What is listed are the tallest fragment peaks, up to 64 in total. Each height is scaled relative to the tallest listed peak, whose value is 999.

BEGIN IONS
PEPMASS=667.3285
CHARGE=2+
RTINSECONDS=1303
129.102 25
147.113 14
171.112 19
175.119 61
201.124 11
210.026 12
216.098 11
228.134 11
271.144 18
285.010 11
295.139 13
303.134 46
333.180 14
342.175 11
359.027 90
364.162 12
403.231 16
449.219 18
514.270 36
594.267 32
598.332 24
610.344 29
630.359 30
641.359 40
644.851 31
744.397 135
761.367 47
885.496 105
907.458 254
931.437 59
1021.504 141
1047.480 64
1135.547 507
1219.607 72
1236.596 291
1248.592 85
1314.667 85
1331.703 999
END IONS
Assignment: PTNNYNNLLDR
Confidence: 0.99
Other possibilities: none found
Monoisotopic mass: 1332.6422 Da
Error: +0.2 ppm
Matched intensity: 45%
Bonds covered: 8 of 10
From protein: Photosystem I P700 chlorophyll a apoprotein A1 (psaA, P12154)
Location: 419-429
Measured neutral mass: 1332.642 Da
Stretches of unproven order: N7-L8, L9-D10
What each peak is:
a2 171.11
y1 175.12
int(TN) 216.10
int(NL) 228.13
b3-18 295.14
int(NNL) 342.18
y3 403.23
y5 630.36
y6 744.40
y7 907.46
b8 931.44
y8 1021.50
y9 1135.55
y10 1236.60

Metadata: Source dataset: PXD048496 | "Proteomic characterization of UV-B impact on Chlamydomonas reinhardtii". Biological source: Chlamydomonas reinhardtii. Sample conditions: material: cells, membrane-enriched pellet; treatment: control (UV-B blocked); time: 16 h; medium: High Salt Medium. Proteins were subjected to digestion with trypsin. Instrument = Q Exactive HF.